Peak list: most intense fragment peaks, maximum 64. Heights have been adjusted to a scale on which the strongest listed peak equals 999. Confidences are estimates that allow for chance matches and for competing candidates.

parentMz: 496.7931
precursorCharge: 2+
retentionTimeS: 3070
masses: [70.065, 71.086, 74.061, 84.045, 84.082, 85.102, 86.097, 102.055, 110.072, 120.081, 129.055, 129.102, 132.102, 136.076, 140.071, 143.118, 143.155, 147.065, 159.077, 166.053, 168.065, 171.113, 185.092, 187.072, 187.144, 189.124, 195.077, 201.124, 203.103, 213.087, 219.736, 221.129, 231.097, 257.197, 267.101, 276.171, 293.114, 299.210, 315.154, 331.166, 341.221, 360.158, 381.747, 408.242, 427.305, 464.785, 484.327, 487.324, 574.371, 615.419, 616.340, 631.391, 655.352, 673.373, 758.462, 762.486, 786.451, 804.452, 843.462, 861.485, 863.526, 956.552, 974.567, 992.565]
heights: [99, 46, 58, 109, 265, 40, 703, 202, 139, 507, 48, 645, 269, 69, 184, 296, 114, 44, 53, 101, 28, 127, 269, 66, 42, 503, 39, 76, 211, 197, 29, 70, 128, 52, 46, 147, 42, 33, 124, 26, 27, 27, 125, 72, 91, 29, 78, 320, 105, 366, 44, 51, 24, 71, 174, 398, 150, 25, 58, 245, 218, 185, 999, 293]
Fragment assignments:
mz,ion
132.102,y1
189.124,y2
487.324,y5
615.419,y6
762.486,y7
381.747,y7 2+
863.526,y8
231.097,b2
804.452,b7
861.485,b8
171.113,y2-H2O
341.221,y4-H2O
213.087,b2-H2O
360.158,b3-H2O
616.340,b5-H2O
673.373,b6-H2O
786.451,b7-H2O
843.462,b8-H2O
102.055,a1
203.103,a2
257.197,internal-KK
276.171,internal-FK
299.210,internal-KGL
427.305,internal-KKGL
74.061,imm. T
84.045,imm. E-H2O
84.082,imm. K-NH3
86.097,imm. L/I
120.081,imm. F
Shortlist:
  ETFKKGLGL [99%]
PTMs: none; Bonds covered: 6 of 8; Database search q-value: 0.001; Protein: Sorbitol dehydrogenase (SORD, Q00796)

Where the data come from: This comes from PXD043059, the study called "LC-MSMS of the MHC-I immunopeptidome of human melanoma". Sample from Homo sapiens. Recorded for this sample: extract: MHC class I immunoprecipitated peptides. No enzymatic digestion preceded the measurement of these peptides. Measurements were performed with orbitrap as the instrument.